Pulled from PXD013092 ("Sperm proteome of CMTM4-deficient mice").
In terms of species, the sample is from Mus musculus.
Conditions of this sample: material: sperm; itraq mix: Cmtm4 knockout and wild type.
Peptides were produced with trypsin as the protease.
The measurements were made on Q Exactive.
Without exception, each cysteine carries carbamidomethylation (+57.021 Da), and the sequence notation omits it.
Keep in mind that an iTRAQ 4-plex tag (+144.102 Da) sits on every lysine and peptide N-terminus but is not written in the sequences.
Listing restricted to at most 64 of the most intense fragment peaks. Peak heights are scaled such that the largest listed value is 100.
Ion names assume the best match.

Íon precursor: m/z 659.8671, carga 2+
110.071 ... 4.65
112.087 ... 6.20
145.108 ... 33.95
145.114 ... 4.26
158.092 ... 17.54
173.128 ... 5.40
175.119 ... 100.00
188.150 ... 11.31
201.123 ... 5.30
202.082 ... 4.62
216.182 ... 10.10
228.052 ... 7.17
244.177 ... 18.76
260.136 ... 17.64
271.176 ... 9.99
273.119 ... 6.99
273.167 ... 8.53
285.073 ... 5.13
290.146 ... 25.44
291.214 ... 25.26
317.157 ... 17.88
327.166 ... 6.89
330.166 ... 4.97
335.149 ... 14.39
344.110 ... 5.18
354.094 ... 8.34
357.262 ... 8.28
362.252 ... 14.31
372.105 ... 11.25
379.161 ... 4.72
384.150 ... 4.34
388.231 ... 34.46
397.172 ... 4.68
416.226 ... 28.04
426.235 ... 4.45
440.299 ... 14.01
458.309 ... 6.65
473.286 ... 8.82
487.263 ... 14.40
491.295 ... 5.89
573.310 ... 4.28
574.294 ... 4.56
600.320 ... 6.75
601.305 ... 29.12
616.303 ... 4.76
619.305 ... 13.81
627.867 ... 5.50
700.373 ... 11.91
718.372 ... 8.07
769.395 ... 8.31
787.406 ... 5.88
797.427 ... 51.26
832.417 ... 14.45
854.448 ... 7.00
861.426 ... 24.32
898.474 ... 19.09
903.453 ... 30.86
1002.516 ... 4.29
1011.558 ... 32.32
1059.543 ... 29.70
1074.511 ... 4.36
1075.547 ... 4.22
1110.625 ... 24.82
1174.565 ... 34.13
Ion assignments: y1 (175.119) | whole tag (145.108) | y8 (861.426) | b1 (244.177) | y1-NH3 (158.092) | b3-H2O (440.299) | a1 (216.182) | b2 (357.262) | b3 (458.309) | Imm-R-NH3 (112.087) | y10 (1075.547)
Rank 1: VLTQMGSPSVR
Match confidence: favoured, 70%
Close rivals: other, outside chance, 30%
Precursor neutral mass: 1317.720 Da